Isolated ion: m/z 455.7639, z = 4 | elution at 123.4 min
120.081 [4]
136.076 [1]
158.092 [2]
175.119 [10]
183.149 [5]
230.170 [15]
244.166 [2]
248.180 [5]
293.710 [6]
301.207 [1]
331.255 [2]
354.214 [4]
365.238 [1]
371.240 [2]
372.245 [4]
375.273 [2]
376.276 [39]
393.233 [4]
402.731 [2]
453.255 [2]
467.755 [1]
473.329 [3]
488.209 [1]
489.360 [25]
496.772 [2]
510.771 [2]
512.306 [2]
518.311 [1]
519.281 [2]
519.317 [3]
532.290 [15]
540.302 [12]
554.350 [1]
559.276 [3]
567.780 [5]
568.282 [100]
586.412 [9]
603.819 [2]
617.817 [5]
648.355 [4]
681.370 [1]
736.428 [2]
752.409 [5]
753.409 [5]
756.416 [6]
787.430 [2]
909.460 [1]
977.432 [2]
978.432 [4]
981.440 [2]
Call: [+229.1629]-AAFERESDVPLK[+229.1629]
P(correct): 99%
Other contenders: none
Mods: a TMT 6/10/11-plex tag on the N-terminus and a TMT 6/10/11-plex tag on K12
Theoretical neutral mass: 1819.0245 Da
Mass error: +1.1 ppm
Precursor neutral mass: 1819.026 Da
Order not fixed by the main ion series: E6-S7
Assignments: 120.081 immonium F; 230.170 cleaved tag; 293.710 y3++; 301.207 b1; 372.245 b2; 376.276 y1; 402.731 b5++; 488.209 internal RESD; 489.360 y2; 510.771 b7++; 519.317 b3; 559.276 b8-H2O++; 568.282 b8++; 586.412 y3; 617.817 b9++; 648.355 b4; 787.430 b5-NH3

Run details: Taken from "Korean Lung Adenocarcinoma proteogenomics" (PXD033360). Source organism: Homo sapiens. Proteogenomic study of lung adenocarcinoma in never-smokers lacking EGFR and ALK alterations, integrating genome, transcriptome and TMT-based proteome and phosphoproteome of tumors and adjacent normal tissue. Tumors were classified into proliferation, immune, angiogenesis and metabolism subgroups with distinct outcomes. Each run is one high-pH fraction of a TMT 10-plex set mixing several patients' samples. Conditions of this sample: material: lung tissue; clinical group: never-smoker lung adenocarcinoma without EGFR or ALK alteration; extract: tryptic peptides, high-pH reversed-phase fraction, global proteome; fraction: 12. The digest was prepared with trypsin. Spectra from Q Exactive, fragmentation method HCD.